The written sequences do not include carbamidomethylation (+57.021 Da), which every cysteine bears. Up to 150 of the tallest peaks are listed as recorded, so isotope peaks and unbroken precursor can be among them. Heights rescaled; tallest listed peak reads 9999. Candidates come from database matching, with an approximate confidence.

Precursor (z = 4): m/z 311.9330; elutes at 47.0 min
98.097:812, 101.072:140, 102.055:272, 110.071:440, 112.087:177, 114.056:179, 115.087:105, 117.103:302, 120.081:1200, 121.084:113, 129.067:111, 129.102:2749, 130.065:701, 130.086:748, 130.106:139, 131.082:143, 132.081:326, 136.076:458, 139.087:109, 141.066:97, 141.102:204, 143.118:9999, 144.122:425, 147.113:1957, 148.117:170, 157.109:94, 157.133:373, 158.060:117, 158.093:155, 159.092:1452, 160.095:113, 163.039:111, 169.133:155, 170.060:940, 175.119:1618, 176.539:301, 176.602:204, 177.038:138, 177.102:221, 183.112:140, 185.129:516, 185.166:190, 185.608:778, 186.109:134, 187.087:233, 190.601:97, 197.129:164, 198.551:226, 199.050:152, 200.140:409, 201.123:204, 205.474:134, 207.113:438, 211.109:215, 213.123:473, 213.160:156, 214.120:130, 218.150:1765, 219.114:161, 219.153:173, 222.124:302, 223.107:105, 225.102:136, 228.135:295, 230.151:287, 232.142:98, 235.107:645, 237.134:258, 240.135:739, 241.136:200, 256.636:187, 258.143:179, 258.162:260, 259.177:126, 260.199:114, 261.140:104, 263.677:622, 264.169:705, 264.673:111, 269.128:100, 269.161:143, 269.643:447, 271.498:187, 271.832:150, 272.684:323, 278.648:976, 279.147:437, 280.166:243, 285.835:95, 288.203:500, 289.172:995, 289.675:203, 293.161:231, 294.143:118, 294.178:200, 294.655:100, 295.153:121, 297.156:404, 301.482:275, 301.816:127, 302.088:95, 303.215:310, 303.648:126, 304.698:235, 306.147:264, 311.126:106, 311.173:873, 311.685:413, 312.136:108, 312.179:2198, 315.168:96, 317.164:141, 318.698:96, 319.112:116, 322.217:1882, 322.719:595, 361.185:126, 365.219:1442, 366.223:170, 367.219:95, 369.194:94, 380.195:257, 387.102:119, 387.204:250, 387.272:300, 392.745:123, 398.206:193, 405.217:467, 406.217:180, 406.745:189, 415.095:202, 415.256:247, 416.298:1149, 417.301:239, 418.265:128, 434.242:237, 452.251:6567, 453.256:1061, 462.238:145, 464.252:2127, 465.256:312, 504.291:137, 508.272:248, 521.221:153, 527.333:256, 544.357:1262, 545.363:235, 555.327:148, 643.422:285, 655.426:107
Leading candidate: EKGTWVQLKR - very strong, 99%
Precursor mass error: -0.7 ppm
Cleavages seen: 8 of 9
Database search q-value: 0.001
Protein match: Large ribosomal subunit protein eL21 (RPL21, P46778)
Protein positions: 121-130
Species: Homo sapiens
Order taken from the database: E1-K2
Peak annotations:
101.072,imm(Q)
102.055,a_1
112.087,imm(R-NH3)
157.109,y_1-H2O
158.093,y_1-NH3
159.092,imm(W)
160.095,imm(W) isotope
175.119,y_1
200.140,y_3-NH3++
230.151,a_2
240.135,b_2-H2O
241.136,b_2-H2O isotope
258.143,b_2
264.169,y_4-NH3++
264.673,y_4-NH3++ isotope
272.684,y_4++
297.156,b_3-H2O
303.215,y_2
315.168,b_3
322.217,y_5++
322.719,y_5++ isotope
398.206,b_4-H2O
406.745,y_6-NH3++
415.256,y_6++
416.298,y_3
417.301,y_3 isotope
527.333,y_4-NH3
544.357,y_4
545.363,y_4 isotope
643.422,y_5

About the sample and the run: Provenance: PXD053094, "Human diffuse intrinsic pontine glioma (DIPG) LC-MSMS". Sample from Homo sapiens. The sample: material: anti-Flag immunoprecipitate from whole-cell lysate; extract: Flag affinity pull-down, SDS-PAGE gel bands. Cleavage enzyme: trypsin. Precursors were fragmented using HCD; instrument: Q Exactive HF.